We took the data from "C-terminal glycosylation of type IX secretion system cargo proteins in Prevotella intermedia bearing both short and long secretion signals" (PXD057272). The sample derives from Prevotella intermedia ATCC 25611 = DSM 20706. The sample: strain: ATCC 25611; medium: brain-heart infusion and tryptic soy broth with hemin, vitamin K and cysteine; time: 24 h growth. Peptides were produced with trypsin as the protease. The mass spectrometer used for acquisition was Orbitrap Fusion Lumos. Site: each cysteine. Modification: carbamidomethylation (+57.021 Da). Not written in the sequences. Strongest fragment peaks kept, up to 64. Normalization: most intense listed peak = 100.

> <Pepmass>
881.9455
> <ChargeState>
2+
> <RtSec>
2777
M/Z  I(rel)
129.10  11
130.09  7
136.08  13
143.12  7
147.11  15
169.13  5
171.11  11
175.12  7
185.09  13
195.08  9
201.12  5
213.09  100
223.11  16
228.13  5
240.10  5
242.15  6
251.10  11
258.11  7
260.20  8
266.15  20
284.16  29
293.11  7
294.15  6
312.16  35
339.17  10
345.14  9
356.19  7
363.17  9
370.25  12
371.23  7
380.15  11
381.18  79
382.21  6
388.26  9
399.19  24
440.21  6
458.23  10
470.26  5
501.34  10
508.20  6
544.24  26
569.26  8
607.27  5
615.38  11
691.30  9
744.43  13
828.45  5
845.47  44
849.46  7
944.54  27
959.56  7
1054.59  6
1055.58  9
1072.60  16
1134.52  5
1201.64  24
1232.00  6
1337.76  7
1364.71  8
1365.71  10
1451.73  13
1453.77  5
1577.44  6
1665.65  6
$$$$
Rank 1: [+26.0157]-EGVSYEQVTENLQIK
Est. probability: 0.85
Mods: an acetaldehyde adduct on the N-terminus
Calculated mass: 1761.8785 Da
Precursor error: -1.2 ppm
Matched intensity: 83%
Cleavages seen: 13 of 14
Order not shown by the fragments: E1-G2
Fragment ions: {"y1-H2O": 129.10, "y1-NH3": 130.09, "imm Y": 136.08, "y1": 147.11, "a2": 185.09, "b2-H2O": 195.08, "int. VT": 201.12, "b2": 213.09, "int. SY-CO": 223.11, "int. QV": 228.13, "int. EQ-H2O": 240.10, "int. LQ": 242.15, "int. SY": 251.10, "int. EQ": 258.11, "y2": 260.20, "a3": 284.16, "int. YE": 293.11, "b3-H2O": 294.15, "b3": 312.16, "int. TEN": 345.14, "int. NLQ": 356.19, "y3-H2O": 370.25, "y3-NH3": 371.23, "int. SYE": 380.15, "b4-H2O": 381.18, "y3": 388.26, "b4": 399.19, "int. EQVT": 458.23, "y4": 501.34, "int. SYEQ": 508.20, "b5-H2O": 544.24, "y5": 615.38, "b6": 691.30, "y6": 744.43, "y7-NH3": 828.45, "y7": 845.47, "y8": 944.54, "y9-H2O": 1054.59, "y9-NH3": 1055.58, "y9": 1072.60, "y10": 1201.64, "y11": 1364.71, "y11 13C": 1365.71, "y12": 1451.73}